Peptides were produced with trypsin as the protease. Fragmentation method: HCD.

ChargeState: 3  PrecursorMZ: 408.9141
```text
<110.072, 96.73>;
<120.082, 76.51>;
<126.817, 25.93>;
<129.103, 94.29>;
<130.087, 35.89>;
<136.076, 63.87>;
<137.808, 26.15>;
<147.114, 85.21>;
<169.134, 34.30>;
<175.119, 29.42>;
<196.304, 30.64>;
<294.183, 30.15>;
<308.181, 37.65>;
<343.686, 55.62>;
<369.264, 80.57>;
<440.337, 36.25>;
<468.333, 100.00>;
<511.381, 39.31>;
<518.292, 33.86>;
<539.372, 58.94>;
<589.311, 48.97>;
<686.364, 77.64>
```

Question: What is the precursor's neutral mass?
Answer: The m/z less the proton mass (1.00728), all multiplied by 3, is 1223.720 Da.

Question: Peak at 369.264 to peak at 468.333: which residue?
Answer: Subtraction gives 99.069, which matches the residue mass of valine (V) (99.068).

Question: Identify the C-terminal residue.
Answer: Lysine, i.e. K.

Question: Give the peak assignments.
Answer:
m/z 147.114: y1
m/z 294.183: y2
m/z 589.311: y5
m/z 686.364: y6
m/z 343.686: y6^2
m/z 369.264: b3
m/z 468.333: b4
m/z 539.372: b5
m/z 129.103: y1-H2O
m/z 130.087: y1-NH3
m/z 440.337: a4
m/z 110.072: immonium H
m/z 120.082: immonium F

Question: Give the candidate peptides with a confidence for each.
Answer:
#1 RVIVAPASHFK, 99%

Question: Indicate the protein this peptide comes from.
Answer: Protein FMP23, mitochondrial (FMP23, P38231), residues 29 to 39.

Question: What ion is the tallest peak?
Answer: The annotation at m/z 468.333 is b4, which stands for the first 4 residues (RVIV), charge 1+.